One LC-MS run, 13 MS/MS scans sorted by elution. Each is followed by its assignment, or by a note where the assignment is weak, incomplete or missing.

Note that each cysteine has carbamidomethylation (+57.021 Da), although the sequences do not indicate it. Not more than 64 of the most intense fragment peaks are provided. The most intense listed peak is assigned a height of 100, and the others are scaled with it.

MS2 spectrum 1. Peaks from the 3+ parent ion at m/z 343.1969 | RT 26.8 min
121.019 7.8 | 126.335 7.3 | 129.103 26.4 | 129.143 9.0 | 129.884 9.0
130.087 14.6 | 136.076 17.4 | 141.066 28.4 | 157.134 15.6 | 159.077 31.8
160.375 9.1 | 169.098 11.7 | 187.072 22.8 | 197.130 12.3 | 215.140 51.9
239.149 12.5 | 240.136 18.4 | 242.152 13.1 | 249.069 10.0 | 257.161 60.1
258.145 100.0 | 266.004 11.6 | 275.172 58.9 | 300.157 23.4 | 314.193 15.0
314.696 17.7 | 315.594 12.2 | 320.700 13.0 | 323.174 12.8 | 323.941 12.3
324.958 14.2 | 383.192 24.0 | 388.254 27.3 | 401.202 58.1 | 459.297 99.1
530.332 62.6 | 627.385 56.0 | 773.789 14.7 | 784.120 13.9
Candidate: GEITPAAIQK
Estimated confidence: high
Elemental formula: C45H78N12O15
Error: -2.0 ppm
Order not shown by the fragments: G1-E2, Q9-K10
Fragment matches: {"y2 +QK": 275.172, "y3 +I": 388.254, "y4 +A": 459.297, "y5 +A": 530.332, "y6 +P": 627.385, "y6(2+)": 314.193, "b2 +GE": 187.072, "b3 +I": 300.157, "b4 +T": 401.202, "y1-H2O": 129.103, "y1-NH3": 130.087, "y2-H2O": 257.161, "y2-NH3": 258.145, "b4-H2O": 383.192, "a2": 159.077, "PA internal": 169.098, "IT-H2O internal": 197.130, "IT internal": 215.140, "PAA internal": 240.136, "IQ internal": 242.152}

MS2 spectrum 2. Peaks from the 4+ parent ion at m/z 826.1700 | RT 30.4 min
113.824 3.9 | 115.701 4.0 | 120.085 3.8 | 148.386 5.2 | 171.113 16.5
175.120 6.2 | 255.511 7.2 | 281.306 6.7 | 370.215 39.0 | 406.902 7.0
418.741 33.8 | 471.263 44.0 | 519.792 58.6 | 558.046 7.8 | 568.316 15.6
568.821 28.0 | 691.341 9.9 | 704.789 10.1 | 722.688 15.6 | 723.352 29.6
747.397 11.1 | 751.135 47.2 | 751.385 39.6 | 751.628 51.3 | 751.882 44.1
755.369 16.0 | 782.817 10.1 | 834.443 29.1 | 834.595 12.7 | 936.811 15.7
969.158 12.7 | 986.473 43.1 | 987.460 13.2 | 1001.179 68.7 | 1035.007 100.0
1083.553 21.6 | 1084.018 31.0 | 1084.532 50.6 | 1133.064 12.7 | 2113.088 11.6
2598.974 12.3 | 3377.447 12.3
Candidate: VAEPPPRPPPPPPPTGQMNGTVDHPPPAAPER with an M+1 precursor
Estimated confidence: fairly high
Elemental formula: C147H226N42O43S
Order not shown by the fragments: V1-A2, P4-P9, P14-H24, P25-E31
Fragment matches: {"y1 +R": 175.120, "y8": 834.443, "y19(2+)": 986.473, "y20(2+) +P": 1035.007, "y21(3+) +P": 722.688, "y29(3+)": 1001.179, "y29(4+)": 751.135, "b2 +VA": 171.113, "b9(2+)": 471.263, "b10(2+) +P": 519.792, "b11(2+) +P": 568.316, "b11(2+) M+1": 568.821, "y29(4+) M+1": 751.385}

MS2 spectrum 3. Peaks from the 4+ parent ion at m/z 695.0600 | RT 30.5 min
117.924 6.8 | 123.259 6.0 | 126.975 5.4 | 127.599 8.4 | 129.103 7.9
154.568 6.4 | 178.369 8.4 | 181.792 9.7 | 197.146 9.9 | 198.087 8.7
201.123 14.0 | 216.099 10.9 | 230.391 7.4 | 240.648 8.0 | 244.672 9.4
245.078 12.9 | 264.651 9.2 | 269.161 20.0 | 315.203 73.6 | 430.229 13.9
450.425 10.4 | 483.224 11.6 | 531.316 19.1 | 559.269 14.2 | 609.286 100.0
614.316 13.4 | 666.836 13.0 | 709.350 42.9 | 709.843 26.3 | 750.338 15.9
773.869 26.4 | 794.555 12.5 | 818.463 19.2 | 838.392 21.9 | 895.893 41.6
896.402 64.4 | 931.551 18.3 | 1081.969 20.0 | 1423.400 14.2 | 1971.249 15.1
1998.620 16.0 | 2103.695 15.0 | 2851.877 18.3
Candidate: GGTVADLDEQDEETVTAGGKEDEDPAK with an M+1 precursor
Estimated confidence: fairly high
Elemental formula: C112H178N30O52
Order not shown by the fragments: G1-T3, V4-L7, D8-Q10, T14-V15, T16-D22, P25-K27
Fragment matches: {"y3 +PAK": 315.203, "y4 +D": 430.229, "y5 +E": 559.269, "y12(2+)": 609.286, "y14(2+) +TV": 709.350, "y15(2+) +E": 773.869, "y16(2+) +E": 838.392, "y17(2+) +D": 895.893, "y20(2+) +DEQ": 1081.969, "b3 +GGT": 216.099, "b7": 614.316, "y1-H2O": 129.103, "y2-NH3": 201.123, "b3-H2O": 198.087, "b6-H2O": 483.224, "DE internal": 245.078, "y17(2+) M+1": 896.402}

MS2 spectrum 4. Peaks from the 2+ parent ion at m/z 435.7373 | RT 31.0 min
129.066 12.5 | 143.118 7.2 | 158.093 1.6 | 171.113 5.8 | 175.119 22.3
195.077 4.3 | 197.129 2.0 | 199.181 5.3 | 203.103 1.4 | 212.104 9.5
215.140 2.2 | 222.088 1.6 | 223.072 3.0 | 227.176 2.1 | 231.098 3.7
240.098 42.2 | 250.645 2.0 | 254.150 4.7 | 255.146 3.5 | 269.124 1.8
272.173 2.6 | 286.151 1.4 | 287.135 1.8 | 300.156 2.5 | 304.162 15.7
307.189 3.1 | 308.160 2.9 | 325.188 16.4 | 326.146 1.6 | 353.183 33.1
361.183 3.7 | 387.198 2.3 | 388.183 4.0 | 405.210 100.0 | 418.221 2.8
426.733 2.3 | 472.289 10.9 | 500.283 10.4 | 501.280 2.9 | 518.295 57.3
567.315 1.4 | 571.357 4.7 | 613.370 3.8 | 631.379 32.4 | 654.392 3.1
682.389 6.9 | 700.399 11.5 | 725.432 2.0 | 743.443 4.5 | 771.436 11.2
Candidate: [Gln->pyro-Glu]-QQLLTER
Estimated confidence: high
Elemental formula: C37H63N11O13
Error: -0.7 ppm
Order not shown by the fragments: Q1-Q2
Fragment matches: {"y1 +R": 175.119, "y2 +E": 304.162, "y3 +T": 405.210, "y4 +L": 518.295, "y5 +L": 631.379, "b2 +[Gln->pyro-Glu]-QQ": 240.098, "b3 +L": 353.183, "b5 +LT": 567.315, "y1-NH3": 158.093, "y2-H2O": 286.151, "y2-NH3": 287.135, "y3-H2O": 387.198, "y3-NH3": 388.183, "y4-H2O": 500.283, "y4-H2O(2+)": 250.645, "y5-H2O": 613.370, "y5-H2O(2+)": 307.189, "b2-H2O": 222.088, "b2-NH3": 223.072, "a2": 212.104, "a3": 325.188, "precursor-H2O(2+)": 426.733, "LT-H2O internal": 197.129, "LL-CO internal": 199.181, "TE-CO internal": 203.103, "LT internal": 215.140, "LL internal": 227.176, "TE internal": 231.098}

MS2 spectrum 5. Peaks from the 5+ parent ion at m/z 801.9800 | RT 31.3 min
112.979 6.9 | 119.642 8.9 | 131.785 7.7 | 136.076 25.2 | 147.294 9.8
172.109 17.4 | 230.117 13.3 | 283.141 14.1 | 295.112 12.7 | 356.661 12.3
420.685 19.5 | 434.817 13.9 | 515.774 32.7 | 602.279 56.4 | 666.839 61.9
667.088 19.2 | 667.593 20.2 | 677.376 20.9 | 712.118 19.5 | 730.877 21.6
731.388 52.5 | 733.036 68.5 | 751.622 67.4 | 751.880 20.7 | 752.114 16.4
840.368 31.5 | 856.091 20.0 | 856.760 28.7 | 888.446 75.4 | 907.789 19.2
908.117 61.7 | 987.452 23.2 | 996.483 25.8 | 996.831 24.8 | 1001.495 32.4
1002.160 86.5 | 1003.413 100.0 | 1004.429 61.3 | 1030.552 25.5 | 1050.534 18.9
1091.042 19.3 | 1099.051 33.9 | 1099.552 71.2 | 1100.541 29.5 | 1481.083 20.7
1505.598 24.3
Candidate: HEPYGQQYPGQGPPSGQPPYGGHQPGLYPQQPNYKR with an M+1 precursor
Estimated confidence: medium
Competing matches: HEPYGQQYPGQ[Deamidated]GPPSGQPPYGGHQPGLYPQQPNYKR (very low); HEPYGQQYPGQGPPSGQ[Deamidated]PPYGGHQPGLYPQQPNYKR (very low)
Fragment matches for the leading candidate: {"y5": 677.376, "y8 +PQQ": 1030.552, "y8(2+)": 515.774, "y12(2+)": 730.877, "y18(2+)": 1050.534, "y19(2+) +P": 1099.051, "y19(3+)": 733.036, "y23(3+)": 856.091, "y24(3+) +P": 888.446, "y28(3+)": 1001.495, "b6(2+)": 356.661, "b7 +Q": 840.368, "b7(2+)": 420.685, "b8 +Y": 1003.413, "PGQ internal": 283.141, "imm. Y": 136.076, "y19(2+) M+1": 1099.552}

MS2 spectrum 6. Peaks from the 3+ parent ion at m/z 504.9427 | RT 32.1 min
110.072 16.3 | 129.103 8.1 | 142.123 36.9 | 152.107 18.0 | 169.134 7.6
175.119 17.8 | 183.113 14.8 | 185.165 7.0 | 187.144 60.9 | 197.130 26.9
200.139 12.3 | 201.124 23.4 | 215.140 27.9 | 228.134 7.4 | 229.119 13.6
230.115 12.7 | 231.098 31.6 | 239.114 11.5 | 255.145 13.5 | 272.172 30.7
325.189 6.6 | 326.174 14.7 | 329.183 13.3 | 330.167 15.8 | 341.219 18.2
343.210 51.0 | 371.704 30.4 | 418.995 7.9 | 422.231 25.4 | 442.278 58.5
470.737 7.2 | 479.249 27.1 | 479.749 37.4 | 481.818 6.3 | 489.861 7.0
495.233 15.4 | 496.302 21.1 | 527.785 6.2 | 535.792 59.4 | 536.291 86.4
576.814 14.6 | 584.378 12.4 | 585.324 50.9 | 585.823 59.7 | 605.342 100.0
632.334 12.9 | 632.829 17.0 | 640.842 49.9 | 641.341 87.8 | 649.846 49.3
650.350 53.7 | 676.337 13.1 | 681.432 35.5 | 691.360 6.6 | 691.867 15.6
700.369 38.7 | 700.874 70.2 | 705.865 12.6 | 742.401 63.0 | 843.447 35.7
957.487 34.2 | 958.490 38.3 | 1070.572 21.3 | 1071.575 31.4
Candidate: LTQ[Deamidated]VLNTHYVAPR
Estimated confidence: fairly high
Elemental formula: C68H109N19O20
Error: -2.2 ppm
Order not shown by the fragments: none
Fragment matches: {"y1 +R": 175.119, "y2 +P": 272.172, "y3 +A": 343.210, "y4 +V": 442.278, "y5 +Y": 605.342, "y6 +H": 742.401, "y6(2+)": 371.704, "y7 +T": 843.447, "y7(2+)": 422.231, "y8 +N": 957.487, "y8(2+)": 479.249, "y9 +L": 1070.572, "y9(2+)": 535.792, "y10(2+) +V": 585.324, "y11(2+) +Q[Deamidated]": 649.846, "y12(2+) +T": 700.369, "b2 +LT": 215.140, "y2-NH3": 255.145, "y8-NH3(2+)": 470.737, "y11-H2O(2+)": 640.842, "y11-NH3(2+)": 641.341, "y12-H2O(2+)": 691.360, "b2-H2O": 197.130, "b3-H2O": 326.174, "a2": 187.144, "LN-CO internal": 200.139, "Q[Deamidated]V-CO internal": 201.124, "LN internal": 228.134, "Q[Deamidated]V internal": 229.119, "TQ[Deamidated] internal": 231.098, "TH internal": 239.114, "LNT internal": 329.183, "TQ[Deamidated]V internal": 330.167, "imm. H": 110.072, "y10(2+) M+1": 585.823, "y11(2+) M+1": 650.350, "y8 M+1": 958.490}

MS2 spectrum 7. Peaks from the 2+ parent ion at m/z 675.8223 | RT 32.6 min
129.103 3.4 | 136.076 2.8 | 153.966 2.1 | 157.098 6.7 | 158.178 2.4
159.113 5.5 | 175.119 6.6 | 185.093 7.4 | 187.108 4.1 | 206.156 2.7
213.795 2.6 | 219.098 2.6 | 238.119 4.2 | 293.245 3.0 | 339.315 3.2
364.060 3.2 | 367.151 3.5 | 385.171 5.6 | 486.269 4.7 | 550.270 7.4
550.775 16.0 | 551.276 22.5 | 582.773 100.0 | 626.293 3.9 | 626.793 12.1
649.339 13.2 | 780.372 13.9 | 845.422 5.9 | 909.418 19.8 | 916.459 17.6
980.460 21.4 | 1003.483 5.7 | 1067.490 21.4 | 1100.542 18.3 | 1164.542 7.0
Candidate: VSPSAEMVM[Oxidation]IDR
Estimated confidence: high
Elemental formula: C55H95N15O20S2
Error: -1.4 ppm
Order not shown by the fragments: M9-D11
Fragment matches: {"y1 +R": 175.119, "y4 +M[Oxidation]ID": 550.270, "y5 +V": 649.339, "y6 +M": 780.372, "y7 +E": 909.418, "y8 +A": 980.460, "y9 +S": 1067.490, "y10 +P": 1164.542, "y10(2+)": 582.773, "y11(2+) +S": 626.293, "b2 +VS": 187.108, "y4-CH4SO": 486.269, "y7-CH4SO": 845.422, "y8-CH4SO": 916.459, "y10-CH4SO": 1100.542, "y10-CH4SO(2+)": 550.775, "a2": 159.113, "SP-CO internal": 157.098, "SP internal": 185.093, "PSAE internal": 385.171}

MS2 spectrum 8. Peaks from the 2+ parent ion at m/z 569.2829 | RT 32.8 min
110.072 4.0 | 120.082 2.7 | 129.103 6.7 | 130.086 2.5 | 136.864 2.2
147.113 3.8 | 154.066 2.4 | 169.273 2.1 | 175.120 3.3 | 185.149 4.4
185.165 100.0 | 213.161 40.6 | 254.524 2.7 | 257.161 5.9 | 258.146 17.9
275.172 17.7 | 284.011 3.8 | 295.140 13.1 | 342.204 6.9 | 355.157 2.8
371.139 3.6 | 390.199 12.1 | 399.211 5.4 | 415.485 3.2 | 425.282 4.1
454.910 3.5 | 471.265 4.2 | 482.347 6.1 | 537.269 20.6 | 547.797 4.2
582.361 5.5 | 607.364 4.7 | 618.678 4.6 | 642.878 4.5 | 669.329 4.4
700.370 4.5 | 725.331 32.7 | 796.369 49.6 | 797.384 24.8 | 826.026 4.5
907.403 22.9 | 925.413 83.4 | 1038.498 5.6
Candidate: VIQ[Deamidated]AGMFDQK
Estimated confidence: high
Elemental formula: C50H80N12O16S
Error: -2.1 ppm
Order not shown by the fragments: G5-M6
Fragment matches: {"y1 +K": 147.113, "y2 +Q": 275.172, "y3 +D": 390.199, "y4 +F": 537.269, "y6 +GM": 725.331, "y7 +A": 796.369, "y8 +Q[Deamidated]": 925.413, "y9 +I": 1038.498, "b2 +VI": 213.161, "b3 +Q[Deamidated]": 342.204, "y1-H2O": 129.103, "y1-NH3": 130.086, "y2-H2O": 257.161, "y2-NH3": 258.146, "y8-H2O": 907.403, "a2": 185.165, "imm. F": 120.082}

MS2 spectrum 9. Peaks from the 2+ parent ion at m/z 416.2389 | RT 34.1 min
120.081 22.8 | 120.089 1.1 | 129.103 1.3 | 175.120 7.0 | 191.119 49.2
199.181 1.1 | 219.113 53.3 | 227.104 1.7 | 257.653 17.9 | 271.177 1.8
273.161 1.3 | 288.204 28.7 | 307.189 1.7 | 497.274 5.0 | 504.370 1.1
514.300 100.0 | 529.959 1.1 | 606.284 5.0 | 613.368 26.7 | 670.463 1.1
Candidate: AFVPQ[Deamidated]LR
Estimated confidence: high
Elemental formula: C39H62N10O10
Error: -2.2 ppm
Order not shown by the fragments: A1-F2, P4-Q5
Fragment matches: {"y1 +R": 175.120, "y2 +L": 288.204, "y4 +PQ[Deamidated]": 514.300, "y4(2+)": 257.653, "y5 +V": 613.368, "y5(2+)": 307.189, "b2 +AF": 219.113, "y2-NH3": 271.177, "y4-NH3": 497.274, "a2": 191.119, "PQ[Deamidated] internal": 227.104, "imm. F": 120.081}

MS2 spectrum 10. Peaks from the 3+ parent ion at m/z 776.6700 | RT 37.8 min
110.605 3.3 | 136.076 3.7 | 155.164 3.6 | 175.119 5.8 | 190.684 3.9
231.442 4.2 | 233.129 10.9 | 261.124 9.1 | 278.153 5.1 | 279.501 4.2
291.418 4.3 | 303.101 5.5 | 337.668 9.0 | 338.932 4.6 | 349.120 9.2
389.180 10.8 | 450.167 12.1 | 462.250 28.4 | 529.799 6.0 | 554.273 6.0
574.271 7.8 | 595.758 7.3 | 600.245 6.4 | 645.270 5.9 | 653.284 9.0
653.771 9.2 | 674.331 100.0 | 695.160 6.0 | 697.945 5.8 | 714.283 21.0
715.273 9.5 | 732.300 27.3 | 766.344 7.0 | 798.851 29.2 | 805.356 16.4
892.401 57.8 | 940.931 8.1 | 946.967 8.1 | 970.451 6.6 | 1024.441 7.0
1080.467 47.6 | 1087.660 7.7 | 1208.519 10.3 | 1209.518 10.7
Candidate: NSM[Oxidation]TPNAPYQQGMSMPDVMGR
Estimated confidence: fairly high
Elemental formula: C94H150N28O33S4
Error: +3.4 ppm
Order not shown by the fragments: N1-M3, P5-A7, P8-Q10, G12-M13, S14-M15, P16-D17, V18-G20
Fragment matches: {"y1 +R": 175.119, "y4 +VMG": 462.250, "y6 +PD": 674.331, "y6(2+)": 337.668, "y8 +SM": 892.401, "y10 +GM": 1080.467, "y11 +Q": 1208.519, "y14(2+) +PYQ": 798.851, "b3 +NSM[Oxidation]": 349.120, "b4 +T": 450.167, "b7 +PNA": 732.300, "y11-H2O(2+)": 595.758, "b7-H2O": 714.283, "b7-NH3": 715.273, "PY-CO internal": 233.129, "PY internal": 261.124, "PYQ internal": 389.180, "imm. Y": 136.076, "y11 M+1": 1209.518}

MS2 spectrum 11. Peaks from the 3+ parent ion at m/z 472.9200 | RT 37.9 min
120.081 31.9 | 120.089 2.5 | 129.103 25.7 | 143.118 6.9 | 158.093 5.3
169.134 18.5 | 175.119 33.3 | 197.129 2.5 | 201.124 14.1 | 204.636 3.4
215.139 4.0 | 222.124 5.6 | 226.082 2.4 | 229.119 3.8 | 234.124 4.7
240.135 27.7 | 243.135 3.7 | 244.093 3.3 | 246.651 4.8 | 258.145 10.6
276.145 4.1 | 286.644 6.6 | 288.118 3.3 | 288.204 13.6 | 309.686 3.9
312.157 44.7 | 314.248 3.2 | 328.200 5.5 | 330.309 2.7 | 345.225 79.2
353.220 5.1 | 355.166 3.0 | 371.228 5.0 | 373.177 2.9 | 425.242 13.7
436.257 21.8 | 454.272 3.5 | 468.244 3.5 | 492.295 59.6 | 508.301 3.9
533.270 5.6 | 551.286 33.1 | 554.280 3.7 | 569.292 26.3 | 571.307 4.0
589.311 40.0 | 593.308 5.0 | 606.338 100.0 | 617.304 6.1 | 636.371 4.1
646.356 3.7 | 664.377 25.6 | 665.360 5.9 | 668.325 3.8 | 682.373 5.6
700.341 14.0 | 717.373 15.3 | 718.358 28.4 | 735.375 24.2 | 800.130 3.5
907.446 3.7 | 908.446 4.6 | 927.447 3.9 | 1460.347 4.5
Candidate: EKPVDLQ[Deamidated]NFGLR
Estimated confidence: high
Elemental formula: C63H101N17O20
Error: -1.9 ppm
Order not shown by the fragments: E1-K2, P3-V4
Fragment matches: {"y1 +R": 175.119, "y2 +L": 288.204, "y3 +G": 345.225, "y4 +F": 492.295, "y4(2+)": 246.651, "y5 +N": 606.338, "y6 +Q[Deamidated]": 735.375, "b2 +EK": 258.145, "b4 +PV": 454.272, "b5 +D": 569.292, "b6 +L": 682.373, "y1-NH3": 158.093, "y3-NH3": 328.200, "y5-NH3": 589.311, "y6-NH3": 718.358, "y10-H2O(2+)": 571.307, "b2-H2O": 240.135, "b4-H2O": 436.257, "b5-H2O": 551.286, "b5-H2O(2+)": 276.145, "b8-H2O": 907.446, "b8-NH3": 908.446, "PV-CO internal": 169.134, "PV internal": 197.129, "DL-CO internal": 201.124, "LQ[Deamidated]-CO internal": 215.139, "DL internal": 229.119, "LQ[Deamidated] internal": 243.135, "Q[Deamidated]N internal": 244.093, "PVD internal": 312.157, "PVDL internal": 425.242, "PVDLQ[Deamidated] internal": 554.280, "PVDLQ[Deamidated]N internal": 668.325, "imm. F": 120.081}

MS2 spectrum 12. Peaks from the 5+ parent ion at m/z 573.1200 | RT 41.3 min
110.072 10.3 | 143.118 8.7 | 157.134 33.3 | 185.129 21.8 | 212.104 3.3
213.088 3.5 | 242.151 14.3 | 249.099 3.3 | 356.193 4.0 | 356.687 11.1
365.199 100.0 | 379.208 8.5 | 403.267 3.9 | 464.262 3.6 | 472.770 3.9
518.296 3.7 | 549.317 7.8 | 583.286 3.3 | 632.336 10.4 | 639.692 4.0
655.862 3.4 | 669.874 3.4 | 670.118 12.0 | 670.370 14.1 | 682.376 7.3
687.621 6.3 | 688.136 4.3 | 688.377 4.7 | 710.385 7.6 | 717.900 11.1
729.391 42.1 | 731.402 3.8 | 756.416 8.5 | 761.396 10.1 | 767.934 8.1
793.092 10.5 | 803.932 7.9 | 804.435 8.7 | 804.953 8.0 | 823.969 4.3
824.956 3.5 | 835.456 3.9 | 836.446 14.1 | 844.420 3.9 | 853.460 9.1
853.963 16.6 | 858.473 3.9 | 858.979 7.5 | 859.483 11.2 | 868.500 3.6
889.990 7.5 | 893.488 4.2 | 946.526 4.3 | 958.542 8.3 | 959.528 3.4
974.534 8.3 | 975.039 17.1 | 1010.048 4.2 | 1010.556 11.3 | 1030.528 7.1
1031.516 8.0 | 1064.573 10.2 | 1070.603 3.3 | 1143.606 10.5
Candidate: LAGLLQHPDPIVINHVISVDPNDQKK with an M+1 precursor
Estimated confidence: fairly high
Elemental formula: C128H210N36O38
Order not shown by the fragments: L1-A2, L4-H7, P8-D9, P10-I11, I13-V16, S18-V19, Q24-K26
Fragment matches: {"y3 +QKK": 403.267, "y4 +D": 518.296, "y5 +N": 632.336, "y6 +P": 729.391, "y6(2+)": 365.199, "y7 +D": 844.420, "y9 +SV": 1030.528, "y10 +I": 1143.606, "y14(2+)": 803.932, "y15(2+) +V": 853.460, "y17(2+) +PI": 958.542, "y19(2+) +PD": 1064.573, "b2 +LA": 185.129, "b3 +G": 242.151, "b16(2+)": 859.483, "y6-H2O(2+)": 356.193, "y6-NH3(2+)": 356.687, "b9-H2O(2+)": 464.262, "a2": 157.134, "PN internal": 212.104, "PD internal": 213.088, "LQH internal": 379.208, "PNDQK internal": 583.286, "imm. H": 110.072, "y14(2+) M+1": 804.435, "y15(2+) M+1": 853.963}

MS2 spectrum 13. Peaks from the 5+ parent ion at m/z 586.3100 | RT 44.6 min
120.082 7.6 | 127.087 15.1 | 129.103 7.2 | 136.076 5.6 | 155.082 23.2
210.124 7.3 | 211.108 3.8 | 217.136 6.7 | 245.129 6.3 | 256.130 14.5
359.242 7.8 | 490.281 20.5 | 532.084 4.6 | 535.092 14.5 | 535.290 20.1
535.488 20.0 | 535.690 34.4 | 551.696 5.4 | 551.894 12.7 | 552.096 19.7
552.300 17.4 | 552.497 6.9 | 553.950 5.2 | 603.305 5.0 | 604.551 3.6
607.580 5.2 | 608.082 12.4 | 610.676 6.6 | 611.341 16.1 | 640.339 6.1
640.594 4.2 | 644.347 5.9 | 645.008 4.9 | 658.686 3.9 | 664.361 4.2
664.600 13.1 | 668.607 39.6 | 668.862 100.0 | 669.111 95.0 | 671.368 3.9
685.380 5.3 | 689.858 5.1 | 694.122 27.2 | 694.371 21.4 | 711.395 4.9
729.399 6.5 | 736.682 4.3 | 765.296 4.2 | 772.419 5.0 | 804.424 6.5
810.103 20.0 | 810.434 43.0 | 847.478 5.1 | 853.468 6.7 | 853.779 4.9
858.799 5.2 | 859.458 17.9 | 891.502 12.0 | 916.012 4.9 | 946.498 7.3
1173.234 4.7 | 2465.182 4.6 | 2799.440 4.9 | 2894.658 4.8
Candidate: GPTPFNQNQLHQLRAQ[Deamidated]IMAYKMLAR
Estimated confidence: very low
Competing matches: GPTPFNQNQLHQ[Deamidated]LRAQIMAYKMLAR (very low); GPTPFNQNQLHQLRAQIMAYKMLAR with an M+1 precursor (very low)
Fragment matches for the leading candidate: {"y3 +LAR": 359.242, "y4 +M": 490.281, "y14(2+)": 847.478, "y15(2+) +H": 916.012, "y18(3+) +NQL": 729.399, "y20(3+) +NQ": 810.103, "y22(5+) +PF": 535.290, "b2 +GP": 155.082, "b3 +T": 256.130, "y11-NH3(2+)": 640.339, "a2": 127.087, "imm. F": 120.082, "imm. Y": 136.076, "y22(5+) M+1": 535.488, "y22(5+) M+2": 535.690, "y20(3+) M+1": 810.434}

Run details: The origin of the sample is Homo sapiens. Protease: trypsin. Fragmentation by HCD.